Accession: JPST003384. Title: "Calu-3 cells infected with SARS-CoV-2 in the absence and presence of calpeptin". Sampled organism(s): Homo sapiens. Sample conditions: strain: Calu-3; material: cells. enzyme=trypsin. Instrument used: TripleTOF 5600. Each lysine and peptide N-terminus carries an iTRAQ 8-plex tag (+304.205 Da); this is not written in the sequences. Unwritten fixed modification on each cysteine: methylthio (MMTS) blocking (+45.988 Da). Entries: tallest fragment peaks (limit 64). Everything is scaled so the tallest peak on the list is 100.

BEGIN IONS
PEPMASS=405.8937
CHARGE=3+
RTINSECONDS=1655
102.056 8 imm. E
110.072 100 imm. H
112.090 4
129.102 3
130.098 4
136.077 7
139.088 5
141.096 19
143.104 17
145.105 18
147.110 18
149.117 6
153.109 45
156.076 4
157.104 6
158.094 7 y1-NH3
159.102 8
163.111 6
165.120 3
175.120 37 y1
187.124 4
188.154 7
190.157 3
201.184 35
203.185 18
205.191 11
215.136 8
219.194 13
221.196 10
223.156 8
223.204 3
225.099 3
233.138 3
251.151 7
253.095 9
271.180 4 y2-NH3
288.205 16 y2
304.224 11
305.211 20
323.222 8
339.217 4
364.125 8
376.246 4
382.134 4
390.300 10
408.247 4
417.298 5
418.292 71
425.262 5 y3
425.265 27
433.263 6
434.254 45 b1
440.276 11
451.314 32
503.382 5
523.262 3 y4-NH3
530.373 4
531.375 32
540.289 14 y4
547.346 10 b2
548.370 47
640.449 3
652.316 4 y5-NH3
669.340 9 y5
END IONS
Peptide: ELEDHIR - 0.99
Chemical formula: C45[13C]7H86N15[15N]O17 | Monoisotopic mass: 1214.6562 Da | Intensity explained: 29% | Backbone bonds with an ion: 6 of 6 | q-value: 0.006 | Species: Homo sapiens | Precursor neutral mass: 1214.659 Da | Residues whose order the peaks leave open: none